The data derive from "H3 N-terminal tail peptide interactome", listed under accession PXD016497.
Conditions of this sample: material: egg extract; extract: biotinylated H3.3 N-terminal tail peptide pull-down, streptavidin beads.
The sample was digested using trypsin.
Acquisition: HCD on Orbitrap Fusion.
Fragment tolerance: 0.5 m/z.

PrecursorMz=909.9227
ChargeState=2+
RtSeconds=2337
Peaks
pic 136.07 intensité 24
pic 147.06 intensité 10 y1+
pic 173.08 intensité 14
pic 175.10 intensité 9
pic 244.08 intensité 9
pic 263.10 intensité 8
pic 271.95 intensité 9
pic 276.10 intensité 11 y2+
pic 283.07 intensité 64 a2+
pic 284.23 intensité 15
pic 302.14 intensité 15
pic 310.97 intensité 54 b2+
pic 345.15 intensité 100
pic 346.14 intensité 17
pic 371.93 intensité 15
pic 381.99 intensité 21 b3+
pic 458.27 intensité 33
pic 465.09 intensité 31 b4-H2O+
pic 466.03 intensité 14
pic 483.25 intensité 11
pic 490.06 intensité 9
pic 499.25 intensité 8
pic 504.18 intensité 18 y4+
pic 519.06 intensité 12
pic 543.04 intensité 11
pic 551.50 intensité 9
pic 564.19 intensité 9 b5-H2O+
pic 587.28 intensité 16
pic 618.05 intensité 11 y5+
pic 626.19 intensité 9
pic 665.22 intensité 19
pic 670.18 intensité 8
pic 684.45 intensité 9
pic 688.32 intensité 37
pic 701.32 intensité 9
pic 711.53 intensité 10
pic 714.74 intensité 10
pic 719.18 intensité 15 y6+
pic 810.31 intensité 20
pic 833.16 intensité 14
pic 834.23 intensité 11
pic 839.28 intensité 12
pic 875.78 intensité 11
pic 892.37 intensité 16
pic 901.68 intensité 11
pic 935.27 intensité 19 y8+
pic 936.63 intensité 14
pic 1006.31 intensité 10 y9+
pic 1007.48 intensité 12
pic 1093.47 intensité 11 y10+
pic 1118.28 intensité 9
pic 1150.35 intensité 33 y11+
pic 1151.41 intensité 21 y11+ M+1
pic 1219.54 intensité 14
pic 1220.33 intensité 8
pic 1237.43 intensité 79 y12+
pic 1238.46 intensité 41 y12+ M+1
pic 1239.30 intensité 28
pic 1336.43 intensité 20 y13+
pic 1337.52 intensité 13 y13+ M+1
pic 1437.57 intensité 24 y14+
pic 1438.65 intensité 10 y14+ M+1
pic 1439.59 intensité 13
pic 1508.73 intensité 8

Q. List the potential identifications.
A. YFATVSGSASETNVEEK - secure, 99%